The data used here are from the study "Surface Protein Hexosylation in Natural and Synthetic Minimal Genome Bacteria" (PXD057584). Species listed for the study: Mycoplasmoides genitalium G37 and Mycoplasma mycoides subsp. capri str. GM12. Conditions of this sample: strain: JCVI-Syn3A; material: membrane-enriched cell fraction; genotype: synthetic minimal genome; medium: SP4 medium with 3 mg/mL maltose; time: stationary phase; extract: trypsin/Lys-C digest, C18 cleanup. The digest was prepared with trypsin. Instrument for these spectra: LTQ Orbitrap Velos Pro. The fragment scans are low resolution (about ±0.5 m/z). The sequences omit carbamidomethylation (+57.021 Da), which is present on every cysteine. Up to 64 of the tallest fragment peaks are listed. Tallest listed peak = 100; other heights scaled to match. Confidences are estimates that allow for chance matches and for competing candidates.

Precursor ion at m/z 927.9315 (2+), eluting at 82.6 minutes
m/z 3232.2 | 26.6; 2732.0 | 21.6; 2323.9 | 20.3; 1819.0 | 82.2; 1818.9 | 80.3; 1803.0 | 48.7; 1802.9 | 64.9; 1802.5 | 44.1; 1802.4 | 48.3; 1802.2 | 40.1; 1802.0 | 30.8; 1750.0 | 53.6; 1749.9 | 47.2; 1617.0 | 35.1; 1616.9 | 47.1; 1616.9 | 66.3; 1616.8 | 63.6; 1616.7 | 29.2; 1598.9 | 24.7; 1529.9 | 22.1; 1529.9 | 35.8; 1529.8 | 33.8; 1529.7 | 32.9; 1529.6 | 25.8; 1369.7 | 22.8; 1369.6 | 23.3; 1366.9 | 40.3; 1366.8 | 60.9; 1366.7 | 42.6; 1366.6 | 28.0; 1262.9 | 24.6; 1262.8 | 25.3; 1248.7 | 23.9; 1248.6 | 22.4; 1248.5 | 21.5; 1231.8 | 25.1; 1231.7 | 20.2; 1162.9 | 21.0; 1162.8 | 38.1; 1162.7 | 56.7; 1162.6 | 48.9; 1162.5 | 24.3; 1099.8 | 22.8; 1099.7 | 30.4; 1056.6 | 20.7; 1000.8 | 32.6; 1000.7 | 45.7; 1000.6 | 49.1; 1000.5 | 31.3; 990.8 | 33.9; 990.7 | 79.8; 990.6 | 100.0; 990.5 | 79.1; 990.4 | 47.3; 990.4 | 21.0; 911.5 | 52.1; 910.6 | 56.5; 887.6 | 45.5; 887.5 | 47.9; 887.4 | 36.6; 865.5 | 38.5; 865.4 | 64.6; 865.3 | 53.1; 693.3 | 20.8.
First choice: THSYGFGDGPNDFSLLK (0.85)
Modified residues: none | Chemical formula: C84H119N21O27 | Calculated mass: 1853.8584 Da | Precursor mass error: -5.4 ppm | Intensity explained: 18% | Backbone bonds with an ion: 6 of 16 | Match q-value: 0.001 | Protein match: HAD hydrolase, IIB family protein (TS59_0073, A0AAE2JT41) | Order not fixed by the main ion series: T1-H2, G5-F6, G7-D8, G9-D12, F13-K17
Fragment matches:
  693.3 b6
  865.4 b8
  990.6 y9
  1162.7 y11
  1231.7 b12-NH3
  1248.7 b12
  1366.8 y13
  1529.9 y14
  1598.9 y15-H2O
  1616.9 y15